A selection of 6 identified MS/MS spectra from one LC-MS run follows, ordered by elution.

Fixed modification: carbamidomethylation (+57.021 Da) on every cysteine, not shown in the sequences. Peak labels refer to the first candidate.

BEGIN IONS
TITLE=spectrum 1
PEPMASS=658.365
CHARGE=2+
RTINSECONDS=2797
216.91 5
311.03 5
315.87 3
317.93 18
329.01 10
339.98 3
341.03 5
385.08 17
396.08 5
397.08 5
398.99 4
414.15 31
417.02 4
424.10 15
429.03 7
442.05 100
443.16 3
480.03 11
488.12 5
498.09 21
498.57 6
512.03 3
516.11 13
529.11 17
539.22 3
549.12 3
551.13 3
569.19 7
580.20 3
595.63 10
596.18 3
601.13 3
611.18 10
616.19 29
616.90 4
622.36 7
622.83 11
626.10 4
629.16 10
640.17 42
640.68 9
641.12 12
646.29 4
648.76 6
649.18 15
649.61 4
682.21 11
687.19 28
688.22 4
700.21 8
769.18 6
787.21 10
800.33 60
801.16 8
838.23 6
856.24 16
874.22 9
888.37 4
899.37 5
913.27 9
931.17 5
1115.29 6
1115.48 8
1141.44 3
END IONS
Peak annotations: y3 (385.08), y4 (442.05), y5 (529.11), y6 (616.19), y7 (687.19), y8 (800.33), y9 (899.37), y11 (1115.48), b3 (315.87), b4 (417.02), b5 (516.11), b6 (629.16), b7 (700.21), b8 (787.21), b9 (874.22), b10 (931.17), b12 (1141.44), y4-H2O (424.10), y5-NH3 (512.03), b4-H2O (398.99), b5-H2O (498.09), b6-H2O (611.18), b7-H2O (682.21), b8-H2O (769.18), b9-H2O (856.24), b10-H2O (913.27), a5 (488.12), precursor-H2O++ (649.18), y4 13C (443.16), y7 13C (688.22), y8 13C (801.16)
Interpretation: TVDTVIASSGPIR
ID confidence: confident

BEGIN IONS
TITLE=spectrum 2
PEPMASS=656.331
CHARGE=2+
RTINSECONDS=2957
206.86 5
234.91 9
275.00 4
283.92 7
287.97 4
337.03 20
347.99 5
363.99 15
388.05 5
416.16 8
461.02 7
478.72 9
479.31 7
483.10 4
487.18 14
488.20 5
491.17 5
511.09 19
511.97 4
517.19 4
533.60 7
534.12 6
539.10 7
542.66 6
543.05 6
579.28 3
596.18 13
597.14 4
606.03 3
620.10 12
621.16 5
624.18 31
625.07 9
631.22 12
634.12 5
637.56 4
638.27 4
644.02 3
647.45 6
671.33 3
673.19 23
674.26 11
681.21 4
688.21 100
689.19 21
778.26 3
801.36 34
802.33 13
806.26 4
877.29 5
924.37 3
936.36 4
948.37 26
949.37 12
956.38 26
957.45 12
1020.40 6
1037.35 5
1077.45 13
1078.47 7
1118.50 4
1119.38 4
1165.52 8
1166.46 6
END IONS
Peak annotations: y2 (275.00), y3 (388.05), y4 (517.19), y5 (631.22), y6 (688.21), y7 (801.36), y8 (948.37), y9 (1077.45), b2 (234.91), b3 (363.99), b4 (511.09), b5 (624.18), b6 (681.21), b8 (924.37), b9 (1037.35), b10 (1165.52), b7-NH3 (778.26), b9-NH3 (1020.40), a4 (483.10), a5 (596.18), b4 13C (511.97), b5 13C (625.07), y6 13C (689.19), y7 13C (802.33), y8 13C (949.37), y9 13C (1078.47), b10 13C (1166.46)
Interpretation: YAEFIGNEIQK
ID confidence: confident

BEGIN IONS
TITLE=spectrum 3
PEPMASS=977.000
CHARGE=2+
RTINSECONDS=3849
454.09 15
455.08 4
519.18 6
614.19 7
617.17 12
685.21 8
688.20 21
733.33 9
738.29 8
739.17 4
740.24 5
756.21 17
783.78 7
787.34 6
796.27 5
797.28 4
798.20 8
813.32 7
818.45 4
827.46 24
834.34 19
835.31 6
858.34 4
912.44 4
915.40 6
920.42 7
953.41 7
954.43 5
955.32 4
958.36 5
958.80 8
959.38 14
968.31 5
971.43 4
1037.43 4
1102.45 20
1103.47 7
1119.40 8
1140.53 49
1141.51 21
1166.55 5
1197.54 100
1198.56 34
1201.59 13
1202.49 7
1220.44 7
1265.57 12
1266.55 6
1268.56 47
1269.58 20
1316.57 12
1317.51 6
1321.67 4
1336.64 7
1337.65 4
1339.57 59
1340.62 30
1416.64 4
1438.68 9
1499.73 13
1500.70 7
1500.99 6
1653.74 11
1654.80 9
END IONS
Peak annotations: y4 (454.09), y5 (617.17), y6 (688.20), y7 (787.34), y8 (858.34), y9 (915.40), y11 (1140.53), y12 (1197.54), y13 (1268.56), y14 (1339.57), y15 (1438.68), y16++ (783.78), y17 (1653.74), y17++ (827.46), b5 (614.19), b6 (685.21), b7 (756.21), b8 (813.32), b12 (1166.55), b13 (1265.57), b14 (1336.64), b15 (1499.73), y14-H2O (1321.67), b7-H2O (738.29), b8-NH3 (796.27), y4 13C (455.08), b7-H2O 13C (739.17), y11 13C (1141.51), y12 13C (1198.56), b13 13C (1266.55), y13 13C (1269.58), b14 13C (1337.65), y14 13C (1340.62), b15 13C (1500.70), y17 13C (1654.80)
Interpretation: WISQVAAGPQGAVAYSYGK
ID confidence: confident

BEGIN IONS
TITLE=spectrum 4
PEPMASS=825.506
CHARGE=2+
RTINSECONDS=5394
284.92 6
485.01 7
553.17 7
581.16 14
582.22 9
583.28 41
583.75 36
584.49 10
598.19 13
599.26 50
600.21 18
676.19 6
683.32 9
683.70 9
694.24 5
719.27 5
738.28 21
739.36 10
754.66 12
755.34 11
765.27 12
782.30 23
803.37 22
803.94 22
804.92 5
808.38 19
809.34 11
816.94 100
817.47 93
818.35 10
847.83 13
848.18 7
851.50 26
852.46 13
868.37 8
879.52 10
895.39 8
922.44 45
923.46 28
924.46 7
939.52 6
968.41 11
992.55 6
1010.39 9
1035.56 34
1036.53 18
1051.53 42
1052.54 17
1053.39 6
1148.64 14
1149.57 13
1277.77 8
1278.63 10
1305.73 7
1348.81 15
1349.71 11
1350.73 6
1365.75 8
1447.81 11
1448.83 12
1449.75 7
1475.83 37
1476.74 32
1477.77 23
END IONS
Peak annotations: y5 (599.26), y6 (755.34), y7 (868.37), y8 (939.52), y9 (1052.54), y10++ (583.28), y12 (1365.75), b3 (284.92), b5 (485.01), b6 (598.19), b8 (782.30), b9 (895.39), b10 (1051.53), b14 (1475.83), y7-NH3 (851.50), y8-NH3 (922.44), y9-NH3 (1035.56), y11-NH3 (1277.77), y12-NH3 (1348.81), b6-NH3 (581.16), b7-NH3 (694.24), b8-NH3 (765.27), y12++ or a7 (683.32), y6-NH3 or b14++ (738.28), b11 or y10-NH3 (1148.64), y13-NH3 or a14 (1447.81), precursor-H2O++ (816.94), precursor-NH3++ (817.47), y5 13C (600.21), y7-NH3 13C (852.46), y8-NH3 13C (923.46), y9-NH3 13C (1036.53), y9 13C (1053.39), y12-NH3 13C (1349.71), b14 13C (1476.74)
Interpretation: NAVAELLALRPTIIR
ID confidence: confident

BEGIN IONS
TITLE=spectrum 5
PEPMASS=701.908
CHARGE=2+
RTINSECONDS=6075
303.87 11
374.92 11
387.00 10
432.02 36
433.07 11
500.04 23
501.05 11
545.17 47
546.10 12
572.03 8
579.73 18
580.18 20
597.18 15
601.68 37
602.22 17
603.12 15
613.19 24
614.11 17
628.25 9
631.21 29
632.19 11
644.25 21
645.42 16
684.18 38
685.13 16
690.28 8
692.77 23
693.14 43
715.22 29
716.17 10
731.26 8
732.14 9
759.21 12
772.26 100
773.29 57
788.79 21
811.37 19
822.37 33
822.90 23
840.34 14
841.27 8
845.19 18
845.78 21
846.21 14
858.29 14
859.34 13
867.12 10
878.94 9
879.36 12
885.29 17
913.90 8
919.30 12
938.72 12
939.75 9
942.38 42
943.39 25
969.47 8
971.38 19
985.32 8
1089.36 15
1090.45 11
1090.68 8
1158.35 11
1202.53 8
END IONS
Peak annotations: y2 (303.87), y3 (432.02), y4 (545.17), y5 (644.25), y6 (715.22), y7 (772.26), y8 (885.29), y9 (942.38), y10 (1089.36), y11 (1202.53), y11++ (601.68), b6 (631.21), b8 (759.21), b9 (858.29), b10 (971.38), b5-H2O (500.04), b6-H2O (613.19), b9-H2O (840.34), a8 (731.26), precursor-H2O++ (693.14), y3 13C (433.07), y4 13C (546.10), b6 13C (632.19), y6 13C (716.17), y7 13C (773.29), b9-H2O 13C (841.27), y9 13C (943.39), y10 13C (1090.45)
Interpretation: LSLFGIGAVLQER
ID confidence: confident

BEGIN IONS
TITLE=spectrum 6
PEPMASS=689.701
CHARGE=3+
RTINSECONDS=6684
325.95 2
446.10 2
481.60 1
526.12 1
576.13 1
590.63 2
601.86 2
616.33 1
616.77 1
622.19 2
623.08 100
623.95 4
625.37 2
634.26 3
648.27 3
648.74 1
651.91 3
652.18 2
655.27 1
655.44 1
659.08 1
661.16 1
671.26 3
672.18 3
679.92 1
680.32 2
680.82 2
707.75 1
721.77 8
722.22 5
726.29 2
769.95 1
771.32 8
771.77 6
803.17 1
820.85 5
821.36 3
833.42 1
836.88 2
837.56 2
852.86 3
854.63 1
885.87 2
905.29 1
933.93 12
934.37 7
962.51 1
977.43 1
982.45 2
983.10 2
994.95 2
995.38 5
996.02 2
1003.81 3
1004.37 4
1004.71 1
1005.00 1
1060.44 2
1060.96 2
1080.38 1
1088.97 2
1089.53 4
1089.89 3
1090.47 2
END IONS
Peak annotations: y11++ (648.27), y12++ (722.22), y13++ (771.32), y14++ (820.85), y16++ (933.93), y16+++ (623.08), b11++ (601.86)
Interpretation: LSPEVVFDAM(+15.99)PDLIHLVR
ID confidence: fairly confident

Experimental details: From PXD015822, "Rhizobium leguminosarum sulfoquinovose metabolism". The sample comes from Rhizobium cf. leguminosarum. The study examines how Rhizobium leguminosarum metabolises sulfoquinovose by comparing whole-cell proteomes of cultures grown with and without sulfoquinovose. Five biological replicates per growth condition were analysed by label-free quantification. Conditions of this sample: material: whole cell lysate; treatment: sulfoquinovose. Proteins were cut into peptides with trypsin. The mass spectrometer used was LTQ Orbitrap Elite, with CID as the fragmentation method. MS2 resolution: low (0.5 m/z tolerance).